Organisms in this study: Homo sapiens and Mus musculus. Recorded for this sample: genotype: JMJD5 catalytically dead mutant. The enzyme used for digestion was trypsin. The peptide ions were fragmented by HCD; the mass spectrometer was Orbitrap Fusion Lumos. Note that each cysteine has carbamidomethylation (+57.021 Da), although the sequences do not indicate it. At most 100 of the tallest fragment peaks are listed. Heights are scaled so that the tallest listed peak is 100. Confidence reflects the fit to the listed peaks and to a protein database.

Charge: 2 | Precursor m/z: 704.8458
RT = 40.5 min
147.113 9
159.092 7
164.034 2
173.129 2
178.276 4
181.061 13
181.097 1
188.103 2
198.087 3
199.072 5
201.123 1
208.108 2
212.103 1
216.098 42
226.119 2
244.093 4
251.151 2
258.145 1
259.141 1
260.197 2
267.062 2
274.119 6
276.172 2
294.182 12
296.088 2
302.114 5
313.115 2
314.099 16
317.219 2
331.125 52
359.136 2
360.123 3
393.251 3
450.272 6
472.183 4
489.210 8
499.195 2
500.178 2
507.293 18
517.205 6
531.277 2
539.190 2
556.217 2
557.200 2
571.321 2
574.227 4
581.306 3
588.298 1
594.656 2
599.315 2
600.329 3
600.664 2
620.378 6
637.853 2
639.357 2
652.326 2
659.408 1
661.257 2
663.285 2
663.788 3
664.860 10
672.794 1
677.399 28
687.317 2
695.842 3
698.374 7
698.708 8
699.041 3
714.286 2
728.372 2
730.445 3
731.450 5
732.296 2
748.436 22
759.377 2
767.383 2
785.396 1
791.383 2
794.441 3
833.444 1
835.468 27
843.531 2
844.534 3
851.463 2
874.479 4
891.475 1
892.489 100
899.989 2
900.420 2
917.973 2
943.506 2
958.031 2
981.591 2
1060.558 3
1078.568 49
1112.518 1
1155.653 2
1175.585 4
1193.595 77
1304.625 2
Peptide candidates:
* SQDWGSAGLGGVFK - very high
PTMs: none
Molecular formula: C63H93N17O20
Matched intensity: 79%
Backbone bonds with an ion: 12 of 13
Order not shown by the fragments: S1-Q2
Assignments: {"147.113": "y1+", "294.182": "y2+", "393.251": "y3+", "450.272": "y4+", "507.293": "y5+", "620.378": "y6+", "677.399": "y7+", "748.436": "y8+", "835.468": "y9+", "892.489": "y10+", "1078.568": "y11+", "1193.595": "y12+", "216.098": "b2+", "331.125": "b3+", "517.205": "b4+", "574.227": "b5+", "661.257": "b6+", "732.296": "b7+", "276.172": "y2-H2O+", "874.479": "y10-H2O+", "1060.558": "y11-H2O+", "531.277": "y11-NH3++", "1175.585": "y12-H2O+", "588.298": "y12-H2O++", "1304.625": "y13-NH3+", "652.326": "y13-H2O++", "198.087": "b2-H2O+", "199.072": "b2-NH3+", "313.115": "b3-H2O+", "314.099": "b3-NH3+", "499.195": "b4-H2O+", "500.178": "b4-NH3+", "556.217": "b5-H2O+", "557.200": "b5-NH3+", "714.286": "b7-H2O+", "188.103": "a2+", "489.210": "a4+", "695.842": "prec-H2O++", "244.093": "int(QD)", "274.119": "int(DW-CO)", "302.114": "int(DW)", "359.136": "int(DWG)", "159.092": "imm(W)"}